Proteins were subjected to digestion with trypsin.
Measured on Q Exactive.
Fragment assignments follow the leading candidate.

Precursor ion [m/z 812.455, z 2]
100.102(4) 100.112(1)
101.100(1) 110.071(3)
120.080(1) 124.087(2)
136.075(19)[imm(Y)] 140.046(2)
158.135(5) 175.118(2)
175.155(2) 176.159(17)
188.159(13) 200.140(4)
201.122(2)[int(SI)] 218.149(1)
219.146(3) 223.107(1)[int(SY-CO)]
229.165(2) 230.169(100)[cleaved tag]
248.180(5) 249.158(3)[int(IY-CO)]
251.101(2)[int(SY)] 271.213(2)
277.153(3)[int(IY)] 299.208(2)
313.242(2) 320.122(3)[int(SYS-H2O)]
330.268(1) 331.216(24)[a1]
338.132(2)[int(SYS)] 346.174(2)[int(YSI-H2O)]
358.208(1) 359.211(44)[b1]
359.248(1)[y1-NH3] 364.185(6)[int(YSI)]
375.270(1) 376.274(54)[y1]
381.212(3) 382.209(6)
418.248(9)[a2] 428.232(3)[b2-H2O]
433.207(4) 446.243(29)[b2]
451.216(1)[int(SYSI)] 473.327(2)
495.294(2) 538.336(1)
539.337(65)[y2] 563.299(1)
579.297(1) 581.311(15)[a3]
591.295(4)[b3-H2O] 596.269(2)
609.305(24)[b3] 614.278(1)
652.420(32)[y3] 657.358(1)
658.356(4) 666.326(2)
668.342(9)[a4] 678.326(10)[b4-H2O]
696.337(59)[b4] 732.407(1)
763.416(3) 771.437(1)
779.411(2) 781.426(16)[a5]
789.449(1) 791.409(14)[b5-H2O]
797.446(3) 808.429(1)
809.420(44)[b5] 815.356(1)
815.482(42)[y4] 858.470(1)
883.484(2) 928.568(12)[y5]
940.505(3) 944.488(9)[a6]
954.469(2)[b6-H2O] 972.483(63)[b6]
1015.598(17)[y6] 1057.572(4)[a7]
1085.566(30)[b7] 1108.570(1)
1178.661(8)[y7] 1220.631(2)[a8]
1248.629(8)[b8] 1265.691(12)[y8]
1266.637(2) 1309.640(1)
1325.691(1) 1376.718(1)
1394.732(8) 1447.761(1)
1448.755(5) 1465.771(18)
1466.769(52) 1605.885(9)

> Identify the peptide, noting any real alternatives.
{"[+229.1629]-ESYSIYIYK[+229.1629]": 0.99}

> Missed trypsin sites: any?
No missed cleavages.

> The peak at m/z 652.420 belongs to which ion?
The peak at m/z 652.420 is y3: the last 3 residues (IYK), charge 1+.

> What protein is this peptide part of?
Histone H2B (NEMVEDRAFT_v1g83818, A7RJL3), residues 33 to 41.

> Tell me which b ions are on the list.
b1, b2, b3, b4, b5, b6, b7 and b8.